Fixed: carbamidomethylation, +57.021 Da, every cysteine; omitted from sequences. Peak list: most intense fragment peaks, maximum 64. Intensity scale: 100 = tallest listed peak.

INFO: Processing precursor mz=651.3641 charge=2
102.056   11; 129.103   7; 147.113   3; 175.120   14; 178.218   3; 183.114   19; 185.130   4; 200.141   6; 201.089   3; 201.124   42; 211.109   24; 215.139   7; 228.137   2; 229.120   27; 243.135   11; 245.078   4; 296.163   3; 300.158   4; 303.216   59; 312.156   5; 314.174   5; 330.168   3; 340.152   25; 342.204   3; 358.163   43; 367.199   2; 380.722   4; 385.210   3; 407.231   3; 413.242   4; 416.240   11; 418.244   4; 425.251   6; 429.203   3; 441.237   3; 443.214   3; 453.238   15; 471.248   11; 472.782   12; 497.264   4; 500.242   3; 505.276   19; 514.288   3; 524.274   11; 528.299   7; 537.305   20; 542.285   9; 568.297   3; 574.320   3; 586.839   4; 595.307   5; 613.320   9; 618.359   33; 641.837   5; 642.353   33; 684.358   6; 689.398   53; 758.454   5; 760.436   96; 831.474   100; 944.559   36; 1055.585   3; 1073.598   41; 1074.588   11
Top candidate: EVELAAALSDKR
Assignment confidence: 0.99
Modified residues: none; Formula: C55H96N16O20; Precursor mass error: +11.5 ppm; Backbone bonds with an ion: 11 of 11; Measured neutral mass: 1300.714 Da; Cleavage: one end was not made by the enzyme
Ions assigned:
  102.056 a(1)
  175.120 y(1)
  185.130 LA internal
  201.124 a(2)
  211.109 b(2)-H2O
  215.139 EL-CO internal
  229.120 b(2)
  243.135 EL internal
  296.163 ELA-H2O internal
  303.216 y(2)
  314.174 ELA internal
  330.168 a(3)
  340.152 b(3)-H2O
  342.204 VEL internal
  358.163 b(3)
  380.722 y(7)++
  385.210 ELAA internal
  407.231 y(8)-H2O++
  413.242 VELA internal
  416.240 y(8)++
  418.244 y(3)
  453.238 b(4)-H2O
  471.248 b(4)
  472.782 y(9)++
  505.276 y(4)
  514.288 a(5)
  524.274 b(5)-H2O
  528.299 y(10)-H2O++
  537.305 y(10)++
  542.285 b(5)
  586.839 y(11)++
  595.307 b(6)-H2O
  613.320 b(6)
  618.359 y(5)
  642.353 p-H2O++
  684.358 b(7)
  689.398 y(6)
  760.436 y(7)
  831.474 y(8)
  944.559 y(9)
  1055.585 y(10)-H2O
  1073.598 y(10)
  1074.588 y(10) 13C

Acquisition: Acquisition: HCD on Orbitrap Fusion ETD. The sample consists of synthetic peptides.